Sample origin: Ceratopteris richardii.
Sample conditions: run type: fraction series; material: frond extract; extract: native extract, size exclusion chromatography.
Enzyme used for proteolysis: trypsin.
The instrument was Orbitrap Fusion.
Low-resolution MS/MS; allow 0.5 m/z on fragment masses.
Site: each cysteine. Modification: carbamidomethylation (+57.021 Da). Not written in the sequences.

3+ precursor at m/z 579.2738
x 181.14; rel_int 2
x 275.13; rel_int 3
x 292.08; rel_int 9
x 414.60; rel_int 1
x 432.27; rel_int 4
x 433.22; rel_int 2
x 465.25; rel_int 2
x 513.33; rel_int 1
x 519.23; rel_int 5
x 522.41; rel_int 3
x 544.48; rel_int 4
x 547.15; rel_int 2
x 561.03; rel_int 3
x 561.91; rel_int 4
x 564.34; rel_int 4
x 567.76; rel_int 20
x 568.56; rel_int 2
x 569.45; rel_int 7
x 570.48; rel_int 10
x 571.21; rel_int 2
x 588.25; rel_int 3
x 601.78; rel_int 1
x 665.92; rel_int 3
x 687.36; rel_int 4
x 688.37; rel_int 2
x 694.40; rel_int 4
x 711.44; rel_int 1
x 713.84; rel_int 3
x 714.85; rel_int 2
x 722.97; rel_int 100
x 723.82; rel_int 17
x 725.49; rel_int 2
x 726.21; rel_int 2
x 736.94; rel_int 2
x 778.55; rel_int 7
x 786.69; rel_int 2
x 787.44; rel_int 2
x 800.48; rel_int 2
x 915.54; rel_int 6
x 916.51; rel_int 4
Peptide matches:
* YQGGGASADSMQSLHVK, 0.99
PTMs: none | Elemental formula: C72H114N22O26S | Monoisotopic mass: 1734.7995 Da | Precursor error: +0.0 ppm | Backbone bonds with an ion: 2 of 16 | From protein: Fructose-bisphosphate aldolase (KP509_28G014000, A0A8T2R9S8) | Protein's organism: Ceratopteris richardii | Precursor neutral mass: 1734.800 Da | Order taken from the database: Y1-Q2, G5-K17
Explained peaks: 722.97 is y15(2+); 292.08 is b2; 713.84 is y15-H2O(2+); 275.13 is b2-NH3; 665.92 is y13(2+)